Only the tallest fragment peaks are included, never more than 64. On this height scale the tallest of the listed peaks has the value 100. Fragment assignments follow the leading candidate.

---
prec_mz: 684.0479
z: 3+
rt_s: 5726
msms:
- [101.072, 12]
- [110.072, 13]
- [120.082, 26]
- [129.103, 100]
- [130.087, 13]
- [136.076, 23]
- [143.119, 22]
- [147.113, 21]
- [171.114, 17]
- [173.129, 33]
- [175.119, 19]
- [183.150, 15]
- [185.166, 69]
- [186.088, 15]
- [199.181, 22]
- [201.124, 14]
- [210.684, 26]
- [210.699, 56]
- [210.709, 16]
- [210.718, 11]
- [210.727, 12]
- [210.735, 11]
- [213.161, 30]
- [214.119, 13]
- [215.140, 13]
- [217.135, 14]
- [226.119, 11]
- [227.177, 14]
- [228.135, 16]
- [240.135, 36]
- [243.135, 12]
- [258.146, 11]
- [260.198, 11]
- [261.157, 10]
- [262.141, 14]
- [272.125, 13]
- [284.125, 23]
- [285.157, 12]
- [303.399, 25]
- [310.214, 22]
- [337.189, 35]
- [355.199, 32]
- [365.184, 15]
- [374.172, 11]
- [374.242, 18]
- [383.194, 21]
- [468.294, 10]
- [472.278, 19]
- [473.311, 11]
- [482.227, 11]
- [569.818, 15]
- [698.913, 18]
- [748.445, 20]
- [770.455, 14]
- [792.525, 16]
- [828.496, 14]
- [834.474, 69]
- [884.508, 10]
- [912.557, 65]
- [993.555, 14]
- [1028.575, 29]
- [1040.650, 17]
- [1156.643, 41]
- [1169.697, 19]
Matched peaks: Q immonium 101.072 | y1-H2O 129.103 | y1-NH3 130.087 | y1 147.113 | internal-PGA 226.119 | internal-TVG-H2O 240.135 | internal-TVG 258.146 | y2 262.141 | internal-VGD 272.125 | b3 284.125 | a4 355.199 | b4-H2O 365.184 | b4 383.194 | y13^2 698.913 | y14^2 748.445 | y16^2 834.474 | y9 912.557 | y10 1040.650 | y11 1169.697
Interpretation: (-17.03)-QATVGDVNIEKPGALALKDK (prob. 0.90)
Mods: cyclisation to pyroglutamate on the N-terminus | Chemical formula: C90H152N24O30 | Monoisotopic mass: 2049.1106 Da | Backbone bonds with an ion: 9 of 19 | Precursor neutral mass: 2049.122 Da | Order not fixed by the main ion series: Q1-T3, G5-D6, N8-I9, P12-K18

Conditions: Derived from Drosophila melanogaster. The protein sample was treated with trypsin for digestion. For these spectra the fragmentation method was HCD.